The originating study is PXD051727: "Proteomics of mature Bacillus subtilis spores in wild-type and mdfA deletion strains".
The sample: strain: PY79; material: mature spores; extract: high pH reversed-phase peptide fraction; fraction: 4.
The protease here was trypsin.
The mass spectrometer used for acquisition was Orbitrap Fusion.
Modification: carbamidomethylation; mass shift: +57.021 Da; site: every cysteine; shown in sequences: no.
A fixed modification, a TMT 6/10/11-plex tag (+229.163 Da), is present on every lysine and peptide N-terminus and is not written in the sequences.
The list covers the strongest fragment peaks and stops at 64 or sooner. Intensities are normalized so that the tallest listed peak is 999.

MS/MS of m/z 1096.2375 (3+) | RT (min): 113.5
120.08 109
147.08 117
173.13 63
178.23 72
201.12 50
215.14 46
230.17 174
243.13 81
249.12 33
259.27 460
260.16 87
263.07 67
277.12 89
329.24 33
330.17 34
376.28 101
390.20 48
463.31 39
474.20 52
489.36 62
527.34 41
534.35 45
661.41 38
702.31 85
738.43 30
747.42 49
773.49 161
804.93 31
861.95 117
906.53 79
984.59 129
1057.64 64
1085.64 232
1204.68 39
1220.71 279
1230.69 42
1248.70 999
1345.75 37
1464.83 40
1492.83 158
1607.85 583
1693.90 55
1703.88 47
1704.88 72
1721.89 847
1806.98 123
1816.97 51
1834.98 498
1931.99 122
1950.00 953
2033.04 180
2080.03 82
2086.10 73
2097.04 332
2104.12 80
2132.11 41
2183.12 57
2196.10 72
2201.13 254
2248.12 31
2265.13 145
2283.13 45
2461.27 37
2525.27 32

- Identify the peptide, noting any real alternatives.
  GEKPNTYPFDNIDM(ox)VSIEIFELLQ
Certainty: 99%
Competing matches: -

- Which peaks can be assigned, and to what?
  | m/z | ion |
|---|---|
| 147.08 | y1 |
| 260.16 | y2 |
| 773.49 | b3 |
| 984.59 | b5 |
| 1085.64 | b6 |
| 1248.70 | b7 |
| 1345.75 | b8 |
| 1492.83 | b9 |
| 1607.85 | b10 |
| 1721.89 | b11 |
| 1834.98 | b12 |
| 1950.00 | b13 |
| 2097.04 | b14 |
| 2196.10 | b15 |
| 2283.13 | b16 |
| 2525.27 | b18 |
| 243.13 | y2-NH3 |
| 1230.69 | b7-H2O |
| 1703.88 | b11-H2O |
| 1704.88 | b11-NH3 |
| 1816.97 | b12-H2O |
| 1931.99 | b13-H2O |
| 2033.04 | b14-CH4SO |
| 2080.03 | b14-NH3 |
| 2132.11 | b15-CH4SO |
| 2265.13 | b16-H2O |
| 2461.27 | b18-CH4SO |
| 1057.64 | a6 |
| 1220.71 | a7 |
| 1464.83 | a9 |
| 1693.90 | a11 |
| 1806.98 | a12 |
| 173.13 | int SI-CO |
| 201.12 | int SI |
| 249.12 | int FE-CO |
| 263.07 | int DM(ox) |
| 277.12 | int FE |
| 330.17 | int SIE |
| 390.20 | int EIF |
| 474.20 | int PFDN |
| 702.31 | int PFDNID |
| 120.08 | Imm-F |
| 230.17 | intact tag |

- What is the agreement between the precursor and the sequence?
  The expected m/z is 1096.2368, making the error +0.7 ppm.

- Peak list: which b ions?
  b3, b5, b6, b7, b8, b9, b10, b11, b12, b13, b14, b15, b16 and b18.